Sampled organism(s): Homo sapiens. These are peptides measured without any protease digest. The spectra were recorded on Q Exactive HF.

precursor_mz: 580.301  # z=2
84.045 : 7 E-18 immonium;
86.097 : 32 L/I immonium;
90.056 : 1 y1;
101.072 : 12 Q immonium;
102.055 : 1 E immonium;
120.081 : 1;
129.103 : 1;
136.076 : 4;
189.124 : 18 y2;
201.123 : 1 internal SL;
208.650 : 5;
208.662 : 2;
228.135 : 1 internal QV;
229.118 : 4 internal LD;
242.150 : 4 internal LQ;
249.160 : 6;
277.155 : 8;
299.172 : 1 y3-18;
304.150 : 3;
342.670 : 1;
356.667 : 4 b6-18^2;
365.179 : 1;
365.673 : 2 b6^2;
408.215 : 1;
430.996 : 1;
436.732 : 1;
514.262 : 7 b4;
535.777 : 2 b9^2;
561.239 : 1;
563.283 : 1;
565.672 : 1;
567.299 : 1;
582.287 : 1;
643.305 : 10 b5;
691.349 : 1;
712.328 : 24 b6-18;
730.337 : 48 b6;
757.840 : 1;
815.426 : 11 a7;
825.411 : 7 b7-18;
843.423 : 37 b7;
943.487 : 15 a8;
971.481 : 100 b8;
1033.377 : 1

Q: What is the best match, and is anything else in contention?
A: RELDESLQVA [99%]

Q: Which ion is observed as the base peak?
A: For m/z 971.481, the assignment is b8: the first 8 residues (RELDESLQ), charge 1+.

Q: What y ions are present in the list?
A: y1 and y2.

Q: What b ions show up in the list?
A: b4, b5, b6, b7, b8 and b9.

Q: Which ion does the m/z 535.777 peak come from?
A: That peak, m/z 535.777, is b9^2: the first 9 residues (RELDESLQV), charge 2+.